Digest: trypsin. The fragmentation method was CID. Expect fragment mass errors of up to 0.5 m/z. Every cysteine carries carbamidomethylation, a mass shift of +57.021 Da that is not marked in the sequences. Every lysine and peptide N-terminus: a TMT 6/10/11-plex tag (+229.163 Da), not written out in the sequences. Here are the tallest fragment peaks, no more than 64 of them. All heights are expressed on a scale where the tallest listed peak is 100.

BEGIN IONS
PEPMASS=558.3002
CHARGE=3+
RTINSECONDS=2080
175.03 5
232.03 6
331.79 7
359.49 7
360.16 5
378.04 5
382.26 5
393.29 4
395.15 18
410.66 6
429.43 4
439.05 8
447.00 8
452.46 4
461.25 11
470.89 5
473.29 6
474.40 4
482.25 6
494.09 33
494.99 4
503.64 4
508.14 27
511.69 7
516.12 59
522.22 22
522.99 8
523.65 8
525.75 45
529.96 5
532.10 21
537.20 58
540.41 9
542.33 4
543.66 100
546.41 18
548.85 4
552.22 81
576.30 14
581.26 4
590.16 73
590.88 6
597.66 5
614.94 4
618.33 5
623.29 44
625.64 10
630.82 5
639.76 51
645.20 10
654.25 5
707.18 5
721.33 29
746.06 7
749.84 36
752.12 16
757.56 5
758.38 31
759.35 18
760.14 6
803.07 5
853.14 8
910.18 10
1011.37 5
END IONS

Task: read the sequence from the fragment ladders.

The precursor at m/z 558.3002, charge 3+, has a neutral mass of 1671.879 Da.

From the C-terminus, the y series, with water plus one proton (19.018) as its origin:
y1 175.03: +156.01 = R
y2 232.03: +57.00 = G
y3 395.15: +163.12 = Y
y4 494.09: +98.94 = V
y5 623.29: +129.20 = E
y6 752.12: +128.83 = E
y7 853.14: +101.02 = T
y8 910.18: +57.04 = G
y9 1011.37: +101.19 = T
From the last y ion to the intact peptide (MH+): 661.52 = a stretch that the mass alone does not identify

Result: {661.52}TGTEEVYGR, incomplete where a mass is shown.

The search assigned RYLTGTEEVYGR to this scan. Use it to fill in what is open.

(tmt)-RYL weighs 661.411, for the gap of 661.52.
Total: 1671.878 Da calculated, 1671.879 Da from the precursor.

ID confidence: very strong
Annotation: y1 (175.03) | y2 (232.03) | y3-NH3 (378.04) | b4++ (382.26) | y3 (395.15) | b5++ (410.66) | b6++ (461.25) | y4 (494.09) | y4 M+1 (494.99) | b7++ (525.75) | b2-NH3 (532.10) | prec-H2O+++ (552.22) | b8++ (590.16) | y5 (623.29) | b9++ (639.76) | b3-NH3 (645.20) | b10++ (721.33) | b11++ (749.84) | y6 (752.12) | y7 (853.14) | y8 (910.18) | y9 (1011.37)